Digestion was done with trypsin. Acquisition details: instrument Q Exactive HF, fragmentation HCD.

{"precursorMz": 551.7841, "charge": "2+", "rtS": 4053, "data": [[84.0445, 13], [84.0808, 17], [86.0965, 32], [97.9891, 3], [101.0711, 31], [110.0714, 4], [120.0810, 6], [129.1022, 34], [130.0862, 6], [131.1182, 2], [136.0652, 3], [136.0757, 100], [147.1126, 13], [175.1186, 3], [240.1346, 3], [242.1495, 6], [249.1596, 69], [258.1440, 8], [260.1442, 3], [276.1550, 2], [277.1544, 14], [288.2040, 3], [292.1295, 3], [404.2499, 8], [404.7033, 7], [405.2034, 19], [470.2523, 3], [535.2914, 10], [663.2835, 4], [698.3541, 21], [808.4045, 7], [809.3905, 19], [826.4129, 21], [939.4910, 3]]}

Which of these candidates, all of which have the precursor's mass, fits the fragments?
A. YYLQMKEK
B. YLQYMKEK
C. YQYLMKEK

Answer B: YLQYMKEK. Matched fragment ions of the b and y series: 6 for A, 9 for B and 7 for C.

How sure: almost certain
Ions assigned: 136.0757 imm Y | 249.1596 a2 | 129.1022 y1-H2O | 86.0965 imm L/I | 101.0711 imm Q | 826.4129 y6 | 698.3541 y5 | 405.2034 b6-H2O++ | 84.0808 imm K-NH3 | 277.1544 b2 | 84.0445 imm E-H2O | 147.1126 y1 | 535.2914 y4 | 258.1440 y2-H2O | 404.2499 y3 | 808.4045 y6-H2O | 404.7033 y6-H2O++ | 242.1495 int(LQ) | 130.0862 y1-NH3 | 939.4910 y7 | 260.1442 int(MK) | 470.2523 y7++ | 292.1295 int(QY) | 276.1550 y2